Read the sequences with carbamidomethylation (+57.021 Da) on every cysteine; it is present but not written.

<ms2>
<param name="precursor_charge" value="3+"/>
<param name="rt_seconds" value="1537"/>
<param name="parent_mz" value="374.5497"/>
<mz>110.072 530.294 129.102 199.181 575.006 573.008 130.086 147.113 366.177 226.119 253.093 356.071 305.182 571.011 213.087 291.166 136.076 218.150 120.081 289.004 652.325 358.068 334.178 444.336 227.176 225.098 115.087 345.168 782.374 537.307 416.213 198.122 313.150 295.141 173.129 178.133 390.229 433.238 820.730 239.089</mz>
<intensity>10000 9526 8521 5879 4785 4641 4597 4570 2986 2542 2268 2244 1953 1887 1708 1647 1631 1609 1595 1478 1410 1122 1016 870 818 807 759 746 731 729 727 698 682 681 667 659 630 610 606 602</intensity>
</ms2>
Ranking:
#1 ILIDHPQSAK 0.99
Modified residues: none | From protein: Outer membrane protein assembly factor BamD (bamD, A0A0B7GQF7) | Neutral mass: 1120.627 Da
Annotation:
mz,ion
147.11,y1
218.15,y2
305.18,y3
433.24,y4
530.29,y5
334.18,y6^2
782.37,y7
227.18,b2
129.10,y1-H2O
130.09,y1-NH3
416.21,y4-NH3
199.18,a2
198.12,int. PQ-CO
225.10,int. DH-CO
226.12,int. PQ
253.09,int. DH
295.14,int. PQS-H2O
313.15,int. PQS
366.18,int. IDH
110.07,H immonium

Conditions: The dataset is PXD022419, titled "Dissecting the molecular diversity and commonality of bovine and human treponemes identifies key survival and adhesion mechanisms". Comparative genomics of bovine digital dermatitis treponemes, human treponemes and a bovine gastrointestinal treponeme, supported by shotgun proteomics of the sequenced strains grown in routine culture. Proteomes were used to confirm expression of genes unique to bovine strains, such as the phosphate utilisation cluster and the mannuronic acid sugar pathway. Experimental condition: material: cell pellet. Peptides were generated by digestion with trypsin. Acquisition was done on Q Exactive.